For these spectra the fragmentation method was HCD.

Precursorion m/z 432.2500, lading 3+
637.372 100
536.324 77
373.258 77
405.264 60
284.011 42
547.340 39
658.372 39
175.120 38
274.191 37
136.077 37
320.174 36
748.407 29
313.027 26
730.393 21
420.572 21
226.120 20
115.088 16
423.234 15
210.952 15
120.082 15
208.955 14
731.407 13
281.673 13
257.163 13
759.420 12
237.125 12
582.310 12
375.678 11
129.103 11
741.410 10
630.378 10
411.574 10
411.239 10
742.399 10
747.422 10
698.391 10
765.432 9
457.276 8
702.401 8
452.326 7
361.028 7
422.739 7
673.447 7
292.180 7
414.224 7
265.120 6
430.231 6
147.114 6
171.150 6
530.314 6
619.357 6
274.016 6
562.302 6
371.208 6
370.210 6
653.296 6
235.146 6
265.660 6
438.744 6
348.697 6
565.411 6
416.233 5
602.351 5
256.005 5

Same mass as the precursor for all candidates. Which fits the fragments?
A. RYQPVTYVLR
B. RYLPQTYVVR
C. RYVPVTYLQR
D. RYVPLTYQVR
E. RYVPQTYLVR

Candidate B.

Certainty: 99%
Labelled peaks: Imm-Y (136.08); y1 (175.12); int(PQ) (226.12); int(TY-CO) (237.13); y2-NH3 (257.16); int(TY) (265.12); b4++ (265.66); y2 (274.19); a2 (292.18); b2 (320.17); b6-H2O++ (371.21); y3 (373.26); a3 (405.26); b3-NH3 (416.23); y7-H2O++ (422.74); y7-NH3++ (423.23); b4 (530.31); y4 (536.32); y5-H2O (619.36); a5 (630.38); y5 (637.37); b5 (658.37); b6-H2O (741.41); b6-NH3 (742.40); y6-H2O (747.42); y6-NH3 (748.41); b6 (759.42); y6 (765.43)